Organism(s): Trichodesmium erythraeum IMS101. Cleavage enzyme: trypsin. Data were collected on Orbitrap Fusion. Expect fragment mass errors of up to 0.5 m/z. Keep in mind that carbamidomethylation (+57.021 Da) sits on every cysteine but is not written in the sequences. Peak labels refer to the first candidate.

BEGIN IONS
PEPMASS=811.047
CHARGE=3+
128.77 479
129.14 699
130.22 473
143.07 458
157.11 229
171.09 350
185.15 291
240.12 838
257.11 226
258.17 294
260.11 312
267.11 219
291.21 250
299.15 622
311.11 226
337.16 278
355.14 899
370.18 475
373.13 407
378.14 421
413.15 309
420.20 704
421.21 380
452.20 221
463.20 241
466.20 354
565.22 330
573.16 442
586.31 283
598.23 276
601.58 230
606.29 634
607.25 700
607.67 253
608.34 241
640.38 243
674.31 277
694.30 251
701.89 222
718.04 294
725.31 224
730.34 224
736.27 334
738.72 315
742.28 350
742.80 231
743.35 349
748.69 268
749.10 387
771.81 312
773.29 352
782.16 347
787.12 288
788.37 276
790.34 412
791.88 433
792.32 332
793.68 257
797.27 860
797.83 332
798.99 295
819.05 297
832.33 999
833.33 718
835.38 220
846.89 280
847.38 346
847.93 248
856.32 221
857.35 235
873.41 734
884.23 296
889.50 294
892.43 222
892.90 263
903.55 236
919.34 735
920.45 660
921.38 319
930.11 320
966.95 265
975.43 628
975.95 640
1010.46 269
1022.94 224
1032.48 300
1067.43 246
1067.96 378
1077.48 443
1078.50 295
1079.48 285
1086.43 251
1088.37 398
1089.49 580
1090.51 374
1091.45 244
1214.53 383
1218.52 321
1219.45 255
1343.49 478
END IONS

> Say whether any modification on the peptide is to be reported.
No, nothing to report.

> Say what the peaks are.
y2 +LK = 260.11, y3 +C = 420.20, y4 +W = 606.29, y6 +PE = 832.33, y7 +S = 919.34, y8 +I = 1032.48, y9 +G = 1089.49, y10 +E = 1218.52, y11^2 +Q = 674.31, y12^2 +H = 742.28, y14^2 +VE = 856.32, b2 +EK = 258.17, b3 +D = 373.13, b10^2 = 607.25, b18^2 = 1086.43, b2-H2O = 240.12, b3-H2O = 355.14, b9-H2O = 1067.43, b10-H2O^2 = 598.23, y9 M+1 = 1090.51, y10 M+1 = 1219.45

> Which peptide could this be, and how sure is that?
{"EKDFEAVEHQEGISPEWCLK": "99%"}

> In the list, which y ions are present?
y2, y3, y4, y6, y7, y8, y9, y10, y11, y12 and y14.

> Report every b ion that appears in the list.
b2, b3, b10 and b18.

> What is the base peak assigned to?
Identity of m/z 832.33: y6 - the last 6 residues (PEWCLK), charge 1+.

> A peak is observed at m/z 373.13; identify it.
m/z 373.13 = b3; the first 3 residues (EKD), charge 1+.